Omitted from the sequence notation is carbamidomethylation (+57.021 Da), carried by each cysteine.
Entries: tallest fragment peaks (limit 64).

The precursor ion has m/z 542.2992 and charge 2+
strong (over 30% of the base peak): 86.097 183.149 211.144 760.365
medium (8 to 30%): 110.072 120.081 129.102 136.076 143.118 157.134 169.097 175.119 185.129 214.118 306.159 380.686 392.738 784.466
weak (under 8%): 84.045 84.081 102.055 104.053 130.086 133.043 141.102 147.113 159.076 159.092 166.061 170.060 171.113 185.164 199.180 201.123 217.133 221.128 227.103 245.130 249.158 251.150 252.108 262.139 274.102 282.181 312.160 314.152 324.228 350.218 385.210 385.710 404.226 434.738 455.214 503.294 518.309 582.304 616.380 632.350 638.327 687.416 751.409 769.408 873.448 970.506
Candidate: IPLPEIDMR (prob. 99%)
Modifications: none; Calculated mass: 1082.5794 Da; Error: +4.1 ppm; Share of listed intensity explained: 48%; Cleavages seen: 5 of 8; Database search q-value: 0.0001; From protein: Mitochondrial-processing peptidase subunit beta (NEMVEDRAFT_v1g168160, A7S9Y6); Neutral mass: 1082.584 Da; Residues the ladder does not order: P4-D7
What each peak is: 86.097 -> imm L/I, 211.144 -> b2, 183.149 -> a2, 760.365 -> y6, 306.159 -> y2, 380.686 -> y6^2+, 175.119 -> y1, 873.448 -> y7, 104.053 -> imm M, 455.214 -> internal PEID, 84.045 -> imm E-H2O, 227.103 -> internal PE, 970.506 -> y8, 102.055 -> imm E, 324.228 -> b3
Likely co-fragmented peptide: ALLPALVASAR (2+), giving 185.129 -> b2, 404.226 -> y4, 503.294 -> y5, 616.380 -> y6, 687.416 -> y7, 784.466 -> y8

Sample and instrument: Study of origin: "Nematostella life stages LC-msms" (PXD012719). Sampled organism(s): Nematostella vectensis. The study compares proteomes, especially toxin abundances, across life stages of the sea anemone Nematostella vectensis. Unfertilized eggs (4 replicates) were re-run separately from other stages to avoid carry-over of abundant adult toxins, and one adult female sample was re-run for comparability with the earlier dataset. The sample was digested using trypsin. How were the spectra acquired? On Q Exactive, using HCD.